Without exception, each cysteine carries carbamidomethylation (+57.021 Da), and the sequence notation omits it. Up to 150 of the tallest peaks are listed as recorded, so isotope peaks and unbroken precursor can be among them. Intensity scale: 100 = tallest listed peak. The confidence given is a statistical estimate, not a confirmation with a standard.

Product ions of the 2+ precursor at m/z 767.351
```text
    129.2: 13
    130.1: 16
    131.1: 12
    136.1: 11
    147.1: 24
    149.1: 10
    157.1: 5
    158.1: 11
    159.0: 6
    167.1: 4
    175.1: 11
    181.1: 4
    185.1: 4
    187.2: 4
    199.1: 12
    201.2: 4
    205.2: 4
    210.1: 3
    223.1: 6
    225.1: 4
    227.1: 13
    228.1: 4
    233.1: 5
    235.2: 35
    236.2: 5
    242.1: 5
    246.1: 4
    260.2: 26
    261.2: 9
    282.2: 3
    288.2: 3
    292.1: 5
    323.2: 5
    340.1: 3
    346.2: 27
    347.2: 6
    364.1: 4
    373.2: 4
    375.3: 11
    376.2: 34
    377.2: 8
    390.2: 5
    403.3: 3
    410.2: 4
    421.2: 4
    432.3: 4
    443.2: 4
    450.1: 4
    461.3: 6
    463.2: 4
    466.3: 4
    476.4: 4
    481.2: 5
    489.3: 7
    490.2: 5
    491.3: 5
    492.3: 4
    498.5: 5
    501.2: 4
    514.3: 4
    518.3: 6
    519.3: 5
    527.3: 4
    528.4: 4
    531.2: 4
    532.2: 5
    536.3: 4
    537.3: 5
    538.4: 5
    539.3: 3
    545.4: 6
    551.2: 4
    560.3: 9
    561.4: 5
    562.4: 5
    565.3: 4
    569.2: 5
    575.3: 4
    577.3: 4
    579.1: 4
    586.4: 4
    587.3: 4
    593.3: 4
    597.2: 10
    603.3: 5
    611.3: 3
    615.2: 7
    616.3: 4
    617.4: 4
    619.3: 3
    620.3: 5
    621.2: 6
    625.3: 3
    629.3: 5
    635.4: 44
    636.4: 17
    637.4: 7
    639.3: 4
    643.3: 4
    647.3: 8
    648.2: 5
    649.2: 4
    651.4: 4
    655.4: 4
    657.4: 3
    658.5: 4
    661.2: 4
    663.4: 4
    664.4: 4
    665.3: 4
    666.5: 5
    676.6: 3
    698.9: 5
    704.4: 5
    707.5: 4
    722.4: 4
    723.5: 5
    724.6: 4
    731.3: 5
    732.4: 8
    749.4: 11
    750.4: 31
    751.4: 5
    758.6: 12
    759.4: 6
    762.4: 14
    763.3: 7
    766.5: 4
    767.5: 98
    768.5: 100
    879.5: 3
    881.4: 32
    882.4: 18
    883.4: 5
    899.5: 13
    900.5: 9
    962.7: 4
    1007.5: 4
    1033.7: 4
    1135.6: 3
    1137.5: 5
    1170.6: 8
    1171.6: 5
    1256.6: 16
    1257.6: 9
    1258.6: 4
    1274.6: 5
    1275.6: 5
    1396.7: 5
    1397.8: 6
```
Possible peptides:
1. HPEYQEDPYDLK - high, 99%
Share of listed intensity explained: 31%
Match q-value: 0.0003
From protein: Cilia-and flagella-associated protein 96 (Tb11.01.4030, Q382W0)
Protein positions: 239-250
Observed mass: 1532.687 Da
Labelled peaks:
147.1: y1
260.2: y2
375.3: y3
635.4: y5
750.4: y6
879.5: y7
1007.5: y8
1170.6: y9
1396.7: y11
235.2: b2
364.1: b3
527.3: b4
655.4: b5
450.1: b7++
1274.6: b10
130.1: y1-NH3
617.4: y5-H2O
732.4: y6-H2O
346.2: b3-H2O
881.4: b7-H2O
1256.6: b10-H2O
758.6: p-H2O++
136.1: imm Y
636.4: y5 M+1
751.4: y6 M+1
1171.6: y9 M+1
1257.6: b10-H2O M+1
1275.6: b10 M+1
1397.8: y11 M+1

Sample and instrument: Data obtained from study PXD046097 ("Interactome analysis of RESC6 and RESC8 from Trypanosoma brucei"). Derived from Trypanosoma brucei. Sample details: strain: procyclic form 29-13; material: mitochondrial extract; extract: streptavidin pulldown of biotinylated proteins; genotype: RESC6-TurboID, RESC14 RNAi. The proteins underwent trypsin digestion. Acquisition details: instrument Orbitrap Fusion Lumos, fragmentation HCD. Expect fragment mass errors of up to 0.5 m/z.